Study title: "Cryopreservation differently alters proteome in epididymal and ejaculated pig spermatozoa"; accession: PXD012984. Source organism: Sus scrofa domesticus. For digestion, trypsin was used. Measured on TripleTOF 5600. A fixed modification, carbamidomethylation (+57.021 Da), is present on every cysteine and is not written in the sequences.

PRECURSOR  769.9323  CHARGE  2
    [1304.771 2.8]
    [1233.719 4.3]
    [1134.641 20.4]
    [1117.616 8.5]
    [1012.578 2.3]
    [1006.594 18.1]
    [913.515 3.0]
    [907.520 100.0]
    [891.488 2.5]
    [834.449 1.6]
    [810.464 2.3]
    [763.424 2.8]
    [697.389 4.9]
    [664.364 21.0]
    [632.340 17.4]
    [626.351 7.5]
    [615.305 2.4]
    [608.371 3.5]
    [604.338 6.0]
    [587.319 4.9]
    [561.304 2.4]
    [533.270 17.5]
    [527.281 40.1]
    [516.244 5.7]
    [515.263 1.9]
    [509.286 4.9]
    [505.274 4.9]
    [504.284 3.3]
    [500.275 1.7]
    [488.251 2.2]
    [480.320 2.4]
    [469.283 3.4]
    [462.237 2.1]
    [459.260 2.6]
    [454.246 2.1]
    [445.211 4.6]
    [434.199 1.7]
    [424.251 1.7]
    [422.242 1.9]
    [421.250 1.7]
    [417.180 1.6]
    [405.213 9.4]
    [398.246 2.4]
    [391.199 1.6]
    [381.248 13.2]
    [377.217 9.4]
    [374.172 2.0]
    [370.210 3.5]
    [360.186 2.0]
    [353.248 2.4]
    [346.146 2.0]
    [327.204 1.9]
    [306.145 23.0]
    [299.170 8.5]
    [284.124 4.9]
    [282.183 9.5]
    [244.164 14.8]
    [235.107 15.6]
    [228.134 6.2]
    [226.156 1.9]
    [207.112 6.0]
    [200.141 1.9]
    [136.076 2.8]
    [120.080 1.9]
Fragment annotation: 244.164 (y2), 527.281 (y5), 626.351 (y6), 697.389 (y7), 810.464 (y8), 907.520 (y9), 1006.594 (y10), 1134.641 (y11), 1233.719 (y12), 1304.771 (y13), 235.107 (b2), 306.145 (b3), 405.213 (b4), 533.270 (b5), 632.340 (b6), 913.515 (b9), 1012.578 (b10), 226.156 (y2-H2O), 1117.616 (y11-NH3), 515.263 (b5-H2O), 516.244 (b5-NH3), 615.305 (b6-NH3), 207.112 (a2), 377.217 (a4), 505.274 (a5), 200.141 (int. VQ-CO), 228.134 (int. VQ), 282.183 (int. PIA), 284.124 (int. PAD), 299.170 (int. AVQ), 327.204 (int. VQV), 370.210 (int. AAVQ), 381.248 (int. VPIA), 136.076 (imm. Y)
Proposed sequence: YAAVQVPIAVPADPK [high, 99%]
Mods: none
Error: -0.2 ppm
Bonds covered: 10 of 14
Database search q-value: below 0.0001
Neutral mass: 1537.850 Da